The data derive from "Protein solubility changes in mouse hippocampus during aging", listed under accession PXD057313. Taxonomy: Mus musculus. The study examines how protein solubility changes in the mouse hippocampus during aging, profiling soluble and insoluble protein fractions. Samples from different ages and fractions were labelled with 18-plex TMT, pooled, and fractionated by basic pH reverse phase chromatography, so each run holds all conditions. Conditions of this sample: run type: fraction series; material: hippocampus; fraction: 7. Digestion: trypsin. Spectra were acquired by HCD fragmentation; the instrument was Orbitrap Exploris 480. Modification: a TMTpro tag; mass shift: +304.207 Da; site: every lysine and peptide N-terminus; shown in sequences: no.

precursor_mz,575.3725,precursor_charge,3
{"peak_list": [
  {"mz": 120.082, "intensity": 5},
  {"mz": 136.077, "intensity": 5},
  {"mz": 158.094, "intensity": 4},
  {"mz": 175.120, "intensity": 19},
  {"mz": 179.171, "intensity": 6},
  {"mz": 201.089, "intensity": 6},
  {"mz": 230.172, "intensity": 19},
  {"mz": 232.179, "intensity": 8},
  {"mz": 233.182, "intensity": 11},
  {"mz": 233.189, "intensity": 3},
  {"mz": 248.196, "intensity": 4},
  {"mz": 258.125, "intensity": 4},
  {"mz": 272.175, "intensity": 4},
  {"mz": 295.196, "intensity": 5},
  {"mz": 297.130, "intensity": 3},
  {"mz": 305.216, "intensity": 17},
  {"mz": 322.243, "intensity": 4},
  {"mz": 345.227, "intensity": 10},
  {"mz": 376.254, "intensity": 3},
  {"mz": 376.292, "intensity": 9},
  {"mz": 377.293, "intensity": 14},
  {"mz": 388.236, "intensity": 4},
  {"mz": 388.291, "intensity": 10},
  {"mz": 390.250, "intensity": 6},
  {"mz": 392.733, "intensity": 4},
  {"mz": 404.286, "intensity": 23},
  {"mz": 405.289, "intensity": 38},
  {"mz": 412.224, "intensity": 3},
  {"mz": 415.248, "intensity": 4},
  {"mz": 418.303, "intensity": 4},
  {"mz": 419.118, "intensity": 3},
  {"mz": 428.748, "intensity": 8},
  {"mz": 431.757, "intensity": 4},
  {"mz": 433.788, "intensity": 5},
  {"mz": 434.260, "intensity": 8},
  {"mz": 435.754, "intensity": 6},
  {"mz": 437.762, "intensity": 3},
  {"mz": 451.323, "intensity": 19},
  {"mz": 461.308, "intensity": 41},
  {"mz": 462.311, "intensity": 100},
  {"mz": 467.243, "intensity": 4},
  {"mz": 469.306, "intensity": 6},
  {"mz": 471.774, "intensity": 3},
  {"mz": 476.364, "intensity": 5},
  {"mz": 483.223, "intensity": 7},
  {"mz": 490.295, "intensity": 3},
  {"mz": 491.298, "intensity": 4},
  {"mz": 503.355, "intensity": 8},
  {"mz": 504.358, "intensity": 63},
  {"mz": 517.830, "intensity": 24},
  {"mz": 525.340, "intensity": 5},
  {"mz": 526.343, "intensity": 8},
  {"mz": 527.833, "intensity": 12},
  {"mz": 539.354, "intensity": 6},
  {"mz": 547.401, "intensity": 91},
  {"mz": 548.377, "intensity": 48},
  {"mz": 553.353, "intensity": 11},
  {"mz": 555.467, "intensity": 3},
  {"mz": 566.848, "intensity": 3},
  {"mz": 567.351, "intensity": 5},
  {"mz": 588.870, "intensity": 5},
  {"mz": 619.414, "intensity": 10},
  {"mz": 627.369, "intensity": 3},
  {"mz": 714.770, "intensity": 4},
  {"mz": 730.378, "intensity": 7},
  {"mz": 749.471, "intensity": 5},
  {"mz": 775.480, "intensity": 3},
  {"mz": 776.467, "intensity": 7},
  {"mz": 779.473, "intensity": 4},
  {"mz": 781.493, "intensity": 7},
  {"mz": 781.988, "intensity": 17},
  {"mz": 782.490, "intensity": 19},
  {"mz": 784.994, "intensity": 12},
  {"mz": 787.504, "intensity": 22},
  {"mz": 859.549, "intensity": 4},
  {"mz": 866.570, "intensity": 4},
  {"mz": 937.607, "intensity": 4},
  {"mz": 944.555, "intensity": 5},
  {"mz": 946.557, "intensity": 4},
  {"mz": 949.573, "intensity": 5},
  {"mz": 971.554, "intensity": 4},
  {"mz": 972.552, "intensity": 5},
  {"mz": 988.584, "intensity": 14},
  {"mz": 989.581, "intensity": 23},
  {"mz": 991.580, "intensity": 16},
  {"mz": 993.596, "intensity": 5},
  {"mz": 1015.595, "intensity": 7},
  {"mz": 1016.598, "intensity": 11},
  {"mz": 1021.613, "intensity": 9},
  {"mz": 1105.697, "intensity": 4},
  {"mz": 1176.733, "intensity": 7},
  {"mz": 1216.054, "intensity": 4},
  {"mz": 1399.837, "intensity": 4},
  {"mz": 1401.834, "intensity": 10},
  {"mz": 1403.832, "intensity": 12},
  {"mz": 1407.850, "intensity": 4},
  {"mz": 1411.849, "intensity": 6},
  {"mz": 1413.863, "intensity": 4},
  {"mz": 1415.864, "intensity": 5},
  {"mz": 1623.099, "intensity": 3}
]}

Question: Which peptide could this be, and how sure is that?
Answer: EKAPAAPK, firm, 99%

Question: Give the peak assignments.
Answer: cleaved tag = 305.216; b2^2+ = 433.788; b1 = 434.260; y1 = 451.323; b3^2+ = 469.306; b4^2+ = 517.830; y2 = 548.377; b5^2+ = 553.353; b6^2+ = 588.870; y3 = 619.414; y5 = 787.504; b2 = 866.570; b3 = 937.607; b5 = 1105.697; b6 = 1176.733

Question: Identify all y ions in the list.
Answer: y1, y2, y3 and y5.

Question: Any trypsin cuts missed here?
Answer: Yes: after K2 (1 in all).

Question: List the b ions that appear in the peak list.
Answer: b1, b2, b3, b4, b5 and b6.

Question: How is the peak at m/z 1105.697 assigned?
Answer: That peak, m/z 1105.697, is b5: the first 5 residues (EKAPA), charge 1+.